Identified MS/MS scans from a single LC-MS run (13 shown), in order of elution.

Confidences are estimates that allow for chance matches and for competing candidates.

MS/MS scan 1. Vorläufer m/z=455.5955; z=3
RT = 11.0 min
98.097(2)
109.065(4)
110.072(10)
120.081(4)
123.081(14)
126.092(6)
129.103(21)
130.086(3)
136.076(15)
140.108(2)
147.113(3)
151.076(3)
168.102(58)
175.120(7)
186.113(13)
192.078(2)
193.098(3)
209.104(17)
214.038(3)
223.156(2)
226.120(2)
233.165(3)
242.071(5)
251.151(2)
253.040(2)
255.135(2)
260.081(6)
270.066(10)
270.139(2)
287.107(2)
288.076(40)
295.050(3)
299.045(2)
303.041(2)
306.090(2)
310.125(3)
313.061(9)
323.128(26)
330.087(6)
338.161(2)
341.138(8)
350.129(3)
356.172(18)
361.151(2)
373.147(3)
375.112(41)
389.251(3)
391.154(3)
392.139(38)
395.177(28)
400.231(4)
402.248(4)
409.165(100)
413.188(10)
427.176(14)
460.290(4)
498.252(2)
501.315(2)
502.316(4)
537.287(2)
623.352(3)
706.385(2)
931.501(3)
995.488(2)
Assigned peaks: 175.120 is y1, 389.251 is y3, 460.290 is y4, 623.352 is y5, 995.488 is y8, 498.252 is y8^2+, 706.385 is y6-64, 931.501 is y8-64, 136.076 is Y immonium
Best hit: KLKPQM[Oxidation]YATIR (good, 90%)
Error: +0.1 ppm
Bond coverage: 5 of 10
Source protein: Putative Heavy metal efflux system, membrane fusion protein (NITMOv2_2615, A0A0K2GDK0)
Order not fixed by the main ion series: K1-K3, P4-M6, T9-I10

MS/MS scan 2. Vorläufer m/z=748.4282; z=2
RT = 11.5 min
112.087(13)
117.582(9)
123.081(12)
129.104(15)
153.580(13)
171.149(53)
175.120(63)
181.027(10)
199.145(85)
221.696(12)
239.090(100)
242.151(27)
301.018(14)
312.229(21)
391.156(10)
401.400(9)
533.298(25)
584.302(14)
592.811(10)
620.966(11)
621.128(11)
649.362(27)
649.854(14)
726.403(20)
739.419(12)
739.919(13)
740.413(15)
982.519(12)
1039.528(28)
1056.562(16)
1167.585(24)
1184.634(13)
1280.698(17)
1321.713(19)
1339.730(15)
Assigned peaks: 175.120 is y1, 1056.562 is y11, 1184.634 is y12, 592.811 is y12^2+, 649.362 is y13^2+, 199.145 is b2, 312.229 is b3, 1321.713 is b14, 726.403 is y7-17, 982.519 is y10-17, 1039.528 is y11-17, 1167.585 is y12-17, 584.302 is y12-17^2+, 1280.698 is y13-17, 171.149 is a2, 739.419 is precursor-18^2+, 739.919 is precursor-17^2+, 242.151 is int IQ, 112.087 is R-17 immonium
Best hit: VVIQGGQAGVNAARR (good, 90%)
Error: +2.6 ppm
Bond coverage: 4 of 14
Source protein: ATP citrate lyase, alpha subunit (aclA, A0A0K2G940)
Order not fixed by the main ion series: G5-R14

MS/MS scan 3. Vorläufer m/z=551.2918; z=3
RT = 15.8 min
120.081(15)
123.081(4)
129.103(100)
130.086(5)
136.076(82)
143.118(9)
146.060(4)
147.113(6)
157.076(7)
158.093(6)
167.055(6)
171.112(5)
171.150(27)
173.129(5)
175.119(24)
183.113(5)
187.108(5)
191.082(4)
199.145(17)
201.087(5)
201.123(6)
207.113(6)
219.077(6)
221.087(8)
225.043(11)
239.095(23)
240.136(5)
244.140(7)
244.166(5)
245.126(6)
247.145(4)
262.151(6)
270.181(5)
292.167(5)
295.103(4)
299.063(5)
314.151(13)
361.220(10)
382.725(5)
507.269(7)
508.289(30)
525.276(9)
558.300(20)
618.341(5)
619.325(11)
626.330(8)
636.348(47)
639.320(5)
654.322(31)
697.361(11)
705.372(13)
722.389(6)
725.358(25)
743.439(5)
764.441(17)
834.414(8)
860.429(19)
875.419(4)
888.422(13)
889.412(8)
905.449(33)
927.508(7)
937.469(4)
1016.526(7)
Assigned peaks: 175.119 is y1, 262.151 is y2, 361.220 is y3, 508.289 is y4, 636.348 is y5, 764.441 is y6, 382.725 is y6^2+, 927.508 is y7, 244.140 is b2, 525.276 is b5, 654.322 is b6, 725.358 is b7, 888.422 is b8, 1016.526 is b9, 158.093 is y1-17, 245.126 is y2-17, 618.341 is y5-18, 619.325 is y5-17, 507.269 is b5-18, 626.330 is a6, 697.361 is a7, 860.429 is a8, 187.108 is int VS, 201.087 is int EA, 247.145 is int FV, 292.167 is int YK, 120.081 is F immonium, 136.076 is Y immonium
Best hit: RSPPSEAYKQFVSR (firm, 99%)
Error: +3.5 ppm
Bond coverage: 10 of 13
Source protein: Glycine-zipper-containing OmpA-like membrane domain-containing protein (NITMOv2_2440, A0A0K2GD29)
Order not fixed by the main ion series: R1-S2, P3-S5

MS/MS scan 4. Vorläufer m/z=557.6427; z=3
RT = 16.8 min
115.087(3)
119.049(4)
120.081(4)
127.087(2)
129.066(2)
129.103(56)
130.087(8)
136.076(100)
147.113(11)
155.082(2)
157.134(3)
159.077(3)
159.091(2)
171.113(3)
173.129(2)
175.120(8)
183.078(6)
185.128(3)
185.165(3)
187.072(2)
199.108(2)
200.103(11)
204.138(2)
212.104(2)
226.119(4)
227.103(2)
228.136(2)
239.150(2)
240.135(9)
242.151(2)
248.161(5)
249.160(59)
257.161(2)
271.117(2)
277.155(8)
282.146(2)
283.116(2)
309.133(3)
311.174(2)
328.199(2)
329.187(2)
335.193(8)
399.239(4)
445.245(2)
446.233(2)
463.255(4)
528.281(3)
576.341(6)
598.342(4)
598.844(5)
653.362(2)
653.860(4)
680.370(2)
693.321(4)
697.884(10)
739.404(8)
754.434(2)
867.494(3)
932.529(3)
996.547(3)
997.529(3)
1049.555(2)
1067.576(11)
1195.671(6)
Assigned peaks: 147.113 is y1, 248.161 is y2, 335.193 is y3, 463.255 is y4, 576.341 is y5, 739.404 is y6, 867.494 is y7, 996.547 is y8, 1067.576 is y9, 1195.671 is y10, 598.342 is y10^2+, 697.884 is y12^2+, 754.434 is y13^2+, 277.155 is b2, 932.529 is b8, 129.103 is y1-18, 130.087 is y1-17, 445.245 is y4-18, 446.233 is y4-17, 1049.555 is y9-18, 653.362 is y11-18^2+, 653.860 is y11-17^2+, 329.187 is b6-18^2+, 249.160 is a2, 157.134 is int IA-28, 185.128 is int IA, 200.103 is int AQ, 242.151 is int LQ, 257.161 is int QK, 328.199 is int AQK, 399.239 is int AQKA, 136.076 is Y immonium, 598.844 is y10^2+ iso1
Best hit: YIAQKAEKYLQSTK (firm, 99%)
Error: +1.4 ppm
Bond coverage: 12 of 13
Source protein: Glutamine synthetase (glnA, A0A0K2G9R8)
Order not fixed by the main ion series: A3-Q4

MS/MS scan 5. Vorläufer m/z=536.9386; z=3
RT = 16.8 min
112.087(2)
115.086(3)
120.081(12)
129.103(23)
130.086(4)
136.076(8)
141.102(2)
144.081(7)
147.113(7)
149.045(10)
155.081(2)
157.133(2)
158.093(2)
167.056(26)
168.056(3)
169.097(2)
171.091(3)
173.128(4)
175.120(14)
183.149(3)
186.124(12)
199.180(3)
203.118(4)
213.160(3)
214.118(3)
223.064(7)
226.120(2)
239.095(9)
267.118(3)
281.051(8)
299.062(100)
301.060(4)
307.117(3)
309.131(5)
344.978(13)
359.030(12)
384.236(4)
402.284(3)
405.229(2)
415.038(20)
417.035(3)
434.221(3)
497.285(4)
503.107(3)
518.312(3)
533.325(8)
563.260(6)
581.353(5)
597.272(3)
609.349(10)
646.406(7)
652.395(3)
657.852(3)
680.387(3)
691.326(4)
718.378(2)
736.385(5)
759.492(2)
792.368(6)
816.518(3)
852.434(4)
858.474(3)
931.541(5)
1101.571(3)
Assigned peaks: 175.120 is y1, 434.221 is y3, 563.260 is y4, 691.326 is y5, 792.368 is y6, 1101.571 is y9, 657.852 is y11^2+, 718.378 is b6, 158.093 is y1-17, 267.118 is a2, 112.087 is R-17 immonium, 120.081 is F immonium
Best hit: M[Oxidation]FGRPIVTQEQMR (good, 90%)
Error: +1.7 ppm
Bond coverage: 8 of 12
Source protein: Hypoxanthine phosphoribosyltransferase (hpt, A0A0K2GBF0)
Order not fixed by the main ion series: M1-F2, G3-R4, P5-I6, Q11-M12

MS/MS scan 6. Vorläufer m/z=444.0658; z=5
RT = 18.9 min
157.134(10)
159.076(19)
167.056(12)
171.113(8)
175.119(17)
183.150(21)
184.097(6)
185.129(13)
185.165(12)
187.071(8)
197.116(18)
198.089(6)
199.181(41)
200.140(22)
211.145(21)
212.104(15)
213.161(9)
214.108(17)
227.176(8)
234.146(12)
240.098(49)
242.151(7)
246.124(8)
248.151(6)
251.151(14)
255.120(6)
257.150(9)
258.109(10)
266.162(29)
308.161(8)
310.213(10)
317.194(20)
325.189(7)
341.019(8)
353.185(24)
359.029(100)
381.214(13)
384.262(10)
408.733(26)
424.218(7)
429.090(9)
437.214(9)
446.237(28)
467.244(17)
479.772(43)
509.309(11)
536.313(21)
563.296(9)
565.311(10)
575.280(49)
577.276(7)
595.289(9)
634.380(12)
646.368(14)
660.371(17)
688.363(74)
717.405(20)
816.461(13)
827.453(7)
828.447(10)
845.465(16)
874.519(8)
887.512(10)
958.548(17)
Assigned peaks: 234.146 is y2, 381.214 is y3, 509.309 is y4, 646.368 is y5, 717.405 is y6, 845.465 is y7, 958.548 is y8, 634.380 is y11^2+, 227.176 is b2, 827.453 is y7-18, 199.181 is a2, 310.213 is int PLV, 437.214 is int GELH
Best hit: ILGTGELHKPLVIQAHKFSK (good, 90%)
Error: +3.8 ppm
Bond coverage: 9 of 19
Source protein: Large ribosomal subunit protein uL15 (rplO, A0A0K2G9M5)
Order not fixed by the main ion series: G3-K9, P10-V12, S19-K20
Probably mixed in: EQLAAKLEEAAR/3 at m/z 443.58, with 175.119 is y1, 258.109 is b2, 317.194 is y3, 446.237 is y4, 575.280 is y5, 688.363 is y6, 816.461 is y7

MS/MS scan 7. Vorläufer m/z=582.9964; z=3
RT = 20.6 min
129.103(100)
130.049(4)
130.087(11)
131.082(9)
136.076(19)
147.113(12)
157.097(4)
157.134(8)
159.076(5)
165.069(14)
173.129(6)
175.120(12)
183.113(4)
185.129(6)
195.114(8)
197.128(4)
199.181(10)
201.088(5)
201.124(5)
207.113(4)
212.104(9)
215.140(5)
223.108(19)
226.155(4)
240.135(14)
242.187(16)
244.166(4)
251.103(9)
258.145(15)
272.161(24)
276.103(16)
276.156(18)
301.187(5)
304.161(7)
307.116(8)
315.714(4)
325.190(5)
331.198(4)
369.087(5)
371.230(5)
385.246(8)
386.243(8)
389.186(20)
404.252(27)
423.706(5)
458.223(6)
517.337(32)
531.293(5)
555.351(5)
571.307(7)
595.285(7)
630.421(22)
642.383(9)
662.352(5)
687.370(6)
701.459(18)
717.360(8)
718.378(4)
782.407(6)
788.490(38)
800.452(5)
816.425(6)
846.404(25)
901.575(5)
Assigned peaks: 147.113 is y1, 276.156 is y2, 404.252 is y3, 517.337 is y4, 630.421 is y5, 315.714 is y5^2+, 701.459 is y6, 788.490 is y7, 901.575 is y8, 276.103 is b2, 389.186 is b3, 717.360 is b6, 846.404 is b7, 423.706 is b7^2+, 129.103 is y1-18, 130.087 is y1-17, 258.145 is y2-18, 386.243 is y3-18, 212.104 is b2-64, 325.190 is b3-64, 782.407 is b7-64, 272.161 is int ISA, 371.230 is int IKE, 385.246 is int ISAI, 458.223 is int KAEE
Best hit: M[Oxidation]QIKAEEISAIIKEK (firm, 99%)
Error: +4.4 ppm
Bond coverage: 11 of 14
Source protein: ATP synthase subunit alpha (atpA, A0A0K2G725)
Order not fixed by the main ion series: M1-Q2, K4-E6

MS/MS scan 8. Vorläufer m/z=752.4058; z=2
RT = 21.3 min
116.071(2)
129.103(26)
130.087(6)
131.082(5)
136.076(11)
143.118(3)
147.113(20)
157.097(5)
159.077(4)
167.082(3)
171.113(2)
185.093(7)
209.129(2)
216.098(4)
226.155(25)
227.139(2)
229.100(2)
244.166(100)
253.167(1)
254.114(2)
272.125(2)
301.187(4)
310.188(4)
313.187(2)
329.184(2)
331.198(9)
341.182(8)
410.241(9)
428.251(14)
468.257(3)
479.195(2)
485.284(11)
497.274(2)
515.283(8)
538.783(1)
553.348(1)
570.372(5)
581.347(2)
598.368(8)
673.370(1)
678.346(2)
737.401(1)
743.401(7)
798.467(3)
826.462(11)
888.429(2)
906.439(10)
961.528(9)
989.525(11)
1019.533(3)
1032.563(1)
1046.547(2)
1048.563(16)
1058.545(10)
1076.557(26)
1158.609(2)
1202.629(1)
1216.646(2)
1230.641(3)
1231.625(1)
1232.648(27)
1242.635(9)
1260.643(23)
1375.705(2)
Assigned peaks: 147.113 is y1, 244.166 is y2, 331.198 is y3, 428.251 is y4, 515.283 is y5, 678.346 is y6, 906.439 is y8, 1019.533 is y9, 673.370 is y12^2+, 159.077 is b2, 216.098 is b3, 329.184 is b4, 485.284 is b5, 598.368 is b6, 826.462 is b8, 989.525 is b9, 1076.557 is b10, 538.783 is b10^2+, 1260.643 is b12, 129.103 is y1-18, 130.087 is y1-17, 226.155 is y2-18, 227.139 is y2-17, 313.187 is y3-18, 410.241 is y4-18, 497.274 is y5-18, 888.429 is y8-18, 1158.609 is y10-17, 468.257 is b5-17, 581.347 is b6-17, 1058.545 is b10-18, 1242.635 is b12-18, 131.082 is a2, 301.187 is a4, 570.372 is a6, 798.467 is a8, 961.528 is a9, 1048.563 is a10, 1232.648 is a12, 743.401 is precursor-18^2+, 143.118 is int GI-28, 157.097 is int SP-28, 167.082 is int SP-18, 171.113 is int GI, 185.093 is int SP, 229.100 is int PM, 254.114 is int SPS-18, 272.125 is int SPS, 479.195 is int PMYS, 136.076 is Y immonium
Best hit: SAGIRIPMYSPSPK (firm, 99%)
Error: +3.7 ppm
Bond coverage: 11 of 13
Source protein: Glutamine synthetase (glnA, A0A0K2G9R8)
Order not fixed by the main ion series: S1-A2, P7-M8

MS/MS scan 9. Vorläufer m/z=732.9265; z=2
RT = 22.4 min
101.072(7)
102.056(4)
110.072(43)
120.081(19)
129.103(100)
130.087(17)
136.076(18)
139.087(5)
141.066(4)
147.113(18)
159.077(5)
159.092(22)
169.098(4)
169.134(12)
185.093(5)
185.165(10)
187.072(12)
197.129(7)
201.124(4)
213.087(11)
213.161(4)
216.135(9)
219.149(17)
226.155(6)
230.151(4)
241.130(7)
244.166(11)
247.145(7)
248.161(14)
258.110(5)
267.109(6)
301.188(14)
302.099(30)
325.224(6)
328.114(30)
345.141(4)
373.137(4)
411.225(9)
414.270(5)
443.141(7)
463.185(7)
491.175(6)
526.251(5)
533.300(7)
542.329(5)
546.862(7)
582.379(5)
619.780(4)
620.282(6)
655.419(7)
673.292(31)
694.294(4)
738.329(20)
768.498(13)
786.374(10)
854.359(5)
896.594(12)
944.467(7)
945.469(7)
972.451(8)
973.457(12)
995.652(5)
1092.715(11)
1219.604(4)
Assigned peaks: 147.113 is y1, 244.166 is y2, 301.188 is y3, 414.270 is y4, 542.329 is y5, 655.419 is y6, 768.498 is y7, 896.594 is y8, 1092.715 is y10, 546.862 is y10^2+, 582.379 is y11^2+, 187.072 is b2, 302.099 is b3, 373.137 is b4, 129.103 is y1-18, 130.087 is y1-17, 226.155 is y2-18, 159.077 is a2, 345.141 is a4, 325.224 is int PVK, 101.072 is Q immonium
Best hit: ADDAPVKLIQIGPK (firm, 99%)
Error: +2.5 ppm
Bond coverage: 11 of 13
Source protein: HEAT repeat domain-containing protein (NITMOv2_4495, A0A0K2GJ17)
Order not fixed by the main ion series: A1-D2, P5-V6
Probably mixed in: TREGNDLWHEM[Oxidation]QESKVIDPDDYTK/4 at m/z 731.34, with 248.161 is y2, 411.225 is y3, 526.251 is y4, 673.292 is b6, 738.329 is y6, 786.374 is b7, 972.451 is b8

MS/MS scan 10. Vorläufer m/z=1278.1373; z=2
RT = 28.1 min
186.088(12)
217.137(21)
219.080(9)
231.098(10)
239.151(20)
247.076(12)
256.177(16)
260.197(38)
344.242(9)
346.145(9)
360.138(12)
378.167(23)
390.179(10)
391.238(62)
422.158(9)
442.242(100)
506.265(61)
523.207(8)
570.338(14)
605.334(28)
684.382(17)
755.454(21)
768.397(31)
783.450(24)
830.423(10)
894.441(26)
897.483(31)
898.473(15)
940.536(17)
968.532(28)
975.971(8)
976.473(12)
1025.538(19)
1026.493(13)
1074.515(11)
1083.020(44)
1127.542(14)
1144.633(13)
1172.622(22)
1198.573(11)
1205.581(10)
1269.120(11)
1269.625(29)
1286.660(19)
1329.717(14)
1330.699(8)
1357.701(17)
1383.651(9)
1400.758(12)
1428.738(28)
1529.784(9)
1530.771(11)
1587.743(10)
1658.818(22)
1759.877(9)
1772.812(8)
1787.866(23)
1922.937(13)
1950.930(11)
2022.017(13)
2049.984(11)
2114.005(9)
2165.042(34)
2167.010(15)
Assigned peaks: 260.197 is y2, 391.238 is y3, 506.265 is y4, 605.334 is y5, 768.397 is y6, 1026.493 is y8, 1127.542 is y9, 1198.573 is y10, 1383.651 is y12, 1587.743 is y14, 1772.812 is y16, 2114.005 is y19, 256.177 is b2, 442.242 is b4, 570.338 is b5, 684.382 is b6, 783.450 is b7, 897.483 is b8, 968.532 is b9, 1025.538 is b10, 1172.622 is b11, 1286.660 is b12, 1357.701 is b13, 1428.738 is b14, 1529.784 is b15, 1658.818 is b16, 1787.866 is b17, 894.441 is b17^2+, 1950.930 is b18, 975.971 is b18^2+, 2049.984 is b19, 2165.042 is b20, 1083.020 is b20^2+, 239.151 is b2-17, 1074.515 is b20-17^2+, 755.454 is a7, 940.536 is a9, 1759.877 is a17, 1922.937 is a18, 2022.017 is a19, 1269.120 is precursor-18^2+, 186.088 is int NA, 219.080 is int DM-28, 231.098 is int TE, 247.076 is int DM, 346.145 is int VDM, 360.138 is int TEE, 378.167 is int YVD, 390.179 is int NAGF, 422.158 is int EEY, 523.207 is int TEEY, 976.473 is b18^2+ iso1, 1269.625 is precursor-18^2+ iso1
Best hit: VRADKNVNAGFNAATEEYVDMIK (firm, 99%)
Error: +4.5 ppm
Bond coverage: 19 of 22
Source protein: Chaperonin GroEL (groEL, A0A0K2G9S5)
Order not fixed by the main ion series: V1-R2, A3-D4, I22-K23

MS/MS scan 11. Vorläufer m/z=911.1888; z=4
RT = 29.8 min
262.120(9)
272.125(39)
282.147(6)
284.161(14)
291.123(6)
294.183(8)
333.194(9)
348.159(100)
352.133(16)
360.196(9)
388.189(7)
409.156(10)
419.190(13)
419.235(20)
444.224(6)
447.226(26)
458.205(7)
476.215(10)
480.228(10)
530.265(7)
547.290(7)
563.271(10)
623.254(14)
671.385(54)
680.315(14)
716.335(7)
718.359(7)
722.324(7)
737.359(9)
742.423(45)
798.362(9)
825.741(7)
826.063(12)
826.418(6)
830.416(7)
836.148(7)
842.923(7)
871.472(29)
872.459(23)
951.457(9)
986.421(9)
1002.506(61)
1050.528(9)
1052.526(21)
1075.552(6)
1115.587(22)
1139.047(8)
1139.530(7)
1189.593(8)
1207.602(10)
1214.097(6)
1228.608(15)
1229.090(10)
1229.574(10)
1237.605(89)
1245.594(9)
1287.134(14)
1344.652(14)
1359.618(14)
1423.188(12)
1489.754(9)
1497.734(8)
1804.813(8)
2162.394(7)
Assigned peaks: 671.385 is y6, 742.423 is y7, 871.472 is y8, 1002.506 is y9, 1115.587 is y10, 1052.526 is y19^2+, 1237.605 is y23^2+, 1287.134 is y24^2+, 1344.652 is y25^2+, 348.159 is b3, 447.226 is b4, 798.362 is b7, 1228.608 is y23-18^2+, 1229.090 is y23-17^2+, 284.161 is b3-64, 530.265 is b5-64, 419.235 is a4, 262.120 is int GFG, 272.125 is int GVD, 352.133 is int M[Oxidation]GF, 360.196 is int M[Oxidation]LV, 409.156 is int M[Oxidation]GFG
Best hit: SM[Oxidation]LVM[Oxidation]GFGVDVPTGDTNERDSTGKIMEAPTQLGR (good, 90%)
Error: +2.5 ppm
Bond coverage: 12 of 33
Source protein: Transporter (NITMOv2_1616, A0A0K2GAS0)
Order not fixed by the main ion series: S1-L3, M5-F7, G8-V9, P12-D15, T16-K24, P29-R34

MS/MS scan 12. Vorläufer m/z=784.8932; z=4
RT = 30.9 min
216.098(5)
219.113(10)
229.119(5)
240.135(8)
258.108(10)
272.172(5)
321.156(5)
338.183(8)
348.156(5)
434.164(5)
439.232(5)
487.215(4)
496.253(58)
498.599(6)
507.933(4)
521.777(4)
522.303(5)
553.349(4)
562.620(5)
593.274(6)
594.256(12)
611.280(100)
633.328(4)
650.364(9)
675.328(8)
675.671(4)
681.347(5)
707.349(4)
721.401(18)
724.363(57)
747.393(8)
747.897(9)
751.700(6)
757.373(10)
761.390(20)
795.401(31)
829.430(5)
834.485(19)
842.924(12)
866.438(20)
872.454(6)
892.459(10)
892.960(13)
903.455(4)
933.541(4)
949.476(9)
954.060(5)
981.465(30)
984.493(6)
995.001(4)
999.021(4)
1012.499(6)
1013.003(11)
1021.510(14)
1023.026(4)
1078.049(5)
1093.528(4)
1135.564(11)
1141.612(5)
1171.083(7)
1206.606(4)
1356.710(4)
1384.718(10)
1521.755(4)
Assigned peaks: 338.183 is y2, 439.232 is y3, 496.253 is y4, 521.777 is b9^2+, 1141.612 is b10, 1384.718 is b12, 761.390 is b13^2+, 507.933 is b13^3+, 842.924 is b14^2+, 321.156 is y2-17, 593.274 is y5-17
Best hit: [Gln->pyro-Glu]-QAVPLHREQVGWHYTNSGIDAALNGTYR (good, 90%)
Error: +5.2 ppm
Bond coverage: 8 of 27
Source protein: Putative Nitrite oxidoreductase, alpha subunit (NITMOv2_4028, A0A0K2GIJ0)
Order not fixed by the main ion series: Q1-Q9, G11-W12, T15-N24, Y27-R28

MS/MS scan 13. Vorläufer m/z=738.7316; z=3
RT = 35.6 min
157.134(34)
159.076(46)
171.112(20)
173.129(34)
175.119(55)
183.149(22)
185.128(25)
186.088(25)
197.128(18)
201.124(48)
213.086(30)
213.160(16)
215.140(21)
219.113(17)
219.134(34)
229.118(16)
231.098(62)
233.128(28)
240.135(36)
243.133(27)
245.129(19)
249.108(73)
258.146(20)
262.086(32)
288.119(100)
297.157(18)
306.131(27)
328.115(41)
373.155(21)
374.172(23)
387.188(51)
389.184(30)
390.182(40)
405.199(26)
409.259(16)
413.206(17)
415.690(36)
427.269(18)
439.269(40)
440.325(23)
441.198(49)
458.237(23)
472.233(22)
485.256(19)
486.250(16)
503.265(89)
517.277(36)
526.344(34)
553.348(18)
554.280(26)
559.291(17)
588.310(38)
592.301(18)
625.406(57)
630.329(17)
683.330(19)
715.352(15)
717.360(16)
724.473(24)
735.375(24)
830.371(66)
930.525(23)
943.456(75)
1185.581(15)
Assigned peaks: 249.108 is y2, 306.131 is y3, 405.199 is y4, 930.525 is y9, 262.086 is b2, 390.182 is b3, 503.265 is b4, 715.352 is b6, 830.371 is b7, 415.690 is b7^2+, 943.456 is b8, 472.233 is b8^2+, 1185.581 is b10, 735.375 is b13^2+, 231.098 is y2-18, 288.119 is y3-18, 387.188 is y4-18, 373.155 is b3-17, 439.269 is b4-64, 485.256 is b4-18, 243.133 is b4-18^2+, 159.076 is int GT, 186.088 is int GQ, 201.124 is int DI-28, 213.086 is int PD, 213.160 is int LV, 229.118 is int DI, 240.135 is int VGT-18, 258.146 is int VGT, 328.115 is int PDD, 427.269 is int GQKL, 440.325 is int KLVV, 441.198 is int LPDD, 554.280 is int PDDII, 683.330 is int PDDIIE
Best hit: M[Oxidation]NKLPDDIIEVGQKLVVGTE (firm, 99%)
Error: +5.3 ppm
Bond coverage: 12 of 19
Source protein: LysM domain-containing protein (NITMOv2_2298, A0A0K2GCW8)
Order not fixed by the main ion series: M1-N2, P5-D6, I9-E10, G12-Q13, K14-V16, T19-E20

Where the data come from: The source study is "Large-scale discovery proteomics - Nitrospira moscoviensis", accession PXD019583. Organism: Nitrospira moscoviensis. The protease here was trypsin. The data come from Q Exactive.